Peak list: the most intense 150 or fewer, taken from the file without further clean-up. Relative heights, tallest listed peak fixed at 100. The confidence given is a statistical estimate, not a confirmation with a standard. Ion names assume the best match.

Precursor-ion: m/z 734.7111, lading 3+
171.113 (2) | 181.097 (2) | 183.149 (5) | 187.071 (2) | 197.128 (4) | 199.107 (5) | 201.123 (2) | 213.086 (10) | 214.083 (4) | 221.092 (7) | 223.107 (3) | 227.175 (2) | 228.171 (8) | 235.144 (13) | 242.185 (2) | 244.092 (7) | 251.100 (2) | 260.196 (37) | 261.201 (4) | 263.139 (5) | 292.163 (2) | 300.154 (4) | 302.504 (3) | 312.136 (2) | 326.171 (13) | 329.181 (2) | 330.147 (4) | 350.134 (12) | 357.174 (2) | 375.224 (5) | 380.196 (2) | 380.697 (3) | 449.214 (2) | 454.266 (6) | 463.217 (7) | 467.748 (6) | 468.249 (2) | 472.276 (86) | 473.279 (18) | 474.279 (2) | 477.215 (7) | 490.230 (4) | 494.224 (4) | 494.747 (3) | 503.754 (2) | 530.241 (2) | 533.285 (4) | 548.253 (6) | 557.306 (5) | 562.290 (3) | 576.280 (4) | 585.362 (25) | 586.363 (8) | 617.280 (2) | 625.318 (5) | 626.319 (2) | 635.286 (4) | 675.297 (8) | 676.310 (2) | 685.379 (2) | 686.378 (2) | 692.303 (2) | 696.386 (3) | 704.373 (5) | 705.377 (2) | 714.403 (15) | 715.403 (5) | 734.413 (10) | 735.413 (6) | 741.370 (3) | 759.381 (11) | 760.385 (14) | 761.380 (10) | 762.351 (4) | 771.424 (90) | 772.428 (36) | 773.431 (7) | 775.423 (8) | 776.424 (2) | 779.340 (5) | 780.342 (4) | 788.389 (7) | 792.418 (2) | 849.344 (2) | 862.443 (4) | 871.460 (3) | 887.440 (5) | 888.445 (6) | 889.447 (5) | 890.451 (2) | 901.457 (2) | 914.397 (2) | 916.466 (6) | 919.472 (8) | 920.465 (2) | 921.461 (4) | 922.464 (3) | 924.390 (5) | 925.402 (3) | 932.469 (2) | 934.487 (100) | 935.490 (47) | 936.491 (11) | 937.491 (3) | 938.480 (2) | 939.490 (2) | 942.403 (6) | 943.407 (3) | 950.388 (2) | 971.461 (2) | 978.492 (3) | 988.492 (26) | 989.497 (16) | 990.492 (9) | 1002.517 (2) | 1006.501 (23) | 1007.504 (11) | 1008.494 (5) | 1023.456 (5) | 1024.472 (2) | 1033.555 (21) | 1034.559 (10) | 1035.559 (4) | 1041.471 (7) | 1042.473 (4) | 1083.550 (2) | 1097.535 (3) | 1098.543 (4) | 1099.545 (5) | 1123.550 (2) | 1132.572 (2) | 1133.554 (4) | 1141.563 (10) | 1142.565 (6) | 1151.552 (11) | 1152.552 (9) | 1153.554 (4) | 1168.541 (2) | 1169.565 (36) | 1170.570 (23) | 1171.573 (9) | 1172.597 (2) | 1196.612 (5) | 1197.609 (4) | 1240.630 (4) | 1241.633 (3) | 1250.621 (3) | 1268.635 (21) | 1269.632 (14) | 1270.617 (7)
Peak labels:
934.487	y8
771.424	y7
472.276	y4
935.490	y8 isotope
260.196	y2
1169.565	b11
772.428	y7 isotope
988.492	b10-H2O
585.362	y5
1006.501	b10
1170.570	b11 isotope
1033.555	y9
1268.635	b12
473.279	y4 isotope
989.497	b10-H2O isotope
714.403	y6
1269.632	b12 isotope
326.171	int. LPD
235.144	int. YV-CO
350.134	int. YGE
1007.504	b10 isotope
1151.552	b11-H2O
936.491	y8 2nd isotope
213.086	int. PD
1141.563	a11
1034.559	y9 isotope
1152.552	b11-H2O isotope
990.492	b10-H2O 2nd isotope
1171.573	b11 2nd isotope
586.363	y5 isotope
775.423	b7
919.472	b9
228.171	b2
221.092	int. YG
463.217	int. YGEL
477.215	int. PTMF
773.431	y7 2nd isotope
467.748	y8++
454.266	y4-H2O
548.253	int. PTMFA
1142.565	a11 isotope
263.139	int. YV
704.373	b6
1196.612	y10
375.224	y3
199.107	int. PT
715.403	y6 isotope
557.306	b5
1153.554	b11-H2O 2nd isotope
1240.630	a12
300.154	int. GEL
862.443	b8
330.147	int. PTM
197.128	int. VP
261.201	y2 isotope
635.286	int. PTMFAS
1197.609	y10 isotope
576.280	b11-H2O++
1035.559	y9 2nd isotope
494.747	b10-H2O++
937.491	y8 3rd isotope
1250.621	b12-H2O
223.107	int. SY-CO
696.386	y6-H2O
1241.633	a12 isotope
312.136	int. PTM-H2O
187.071	int. GE
171.113	int. PT-CO
181.097	int. PT-H2O
503.754	b10++
705.377	b6 isotope
242.185	y2-H2O
474.279	y4 2nd isotope
776.424	b7 isotope
468.249	y8++ isotope
901.457	b9-H2O
251.100	int. SY
Candidate peptides:
* KVPTMFASGSYVYGELPDLK (firm, 99%)
Molecular formula: C102H156N22O30S
Theoretical neutral mass: 2201.1078 Da
Mass error: +1.6 ppm
Intensity explained: 78%
Cleavages seen: 15 of 19
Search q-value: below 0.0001
Observed mass: 2201.111 Da
Order not fixed by the main ion series: K1-V2, P3-M5, L19-K20

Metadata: The sample was prepared from Nasonia vitripennis. The peptides result from digestion with trypsin. Mass spectrometer used: Q Exactive HF.